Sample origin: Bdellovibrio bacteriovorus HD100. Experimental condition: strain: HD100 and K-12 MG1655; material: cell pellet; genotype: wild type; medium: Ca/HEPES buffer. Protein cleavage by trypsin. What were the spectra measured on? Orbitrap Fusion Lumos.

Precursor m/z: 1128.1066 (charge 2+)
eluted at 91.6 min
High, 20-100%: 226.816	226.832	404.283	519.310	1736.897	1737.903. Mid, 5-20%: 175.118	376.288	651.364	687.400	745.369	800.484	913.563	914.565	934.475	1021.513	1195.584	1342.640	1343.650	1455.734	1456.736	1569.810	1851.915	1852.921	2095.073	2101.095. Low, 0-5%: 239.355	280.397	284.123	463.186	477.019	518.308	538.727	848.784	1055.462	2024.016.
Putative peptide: (+304.21)-VDPAILFSSSPGEMFVVR
Est. probability: 99%
PTMs: a TMTpro tag on the N-terminus | Molecular formula: C97[13C]7H164N22[15N]2O29S | Explained intensity: 47% | Backbone bonds with an ion: 10 of 17 | From protein: Carbonic anhydrase (cah, Q6MKW8) | Location: 73-90 | Precursor neutral mass: 2254.199 Da | Residues the ladder does not order: P3-A4, P11-E13, M14-V17
Fragment annotation: 175.118 = y1, 284.123 = int(DPA), 376.288 = a1, 404.283 = b1, 519.310 = b2, 651.364 = y5, 687.400 = b4, 800.484 = b5, 913.563 = b6, 914.565 = b6 isotope, 934.475 = y8, 1021.513 = y9, 1195.584 = y11, 1342.640 = y12, 1343.650 = y12 isotope, 1455.734 = y13, 1736.897 = y16, 1851.915 = y17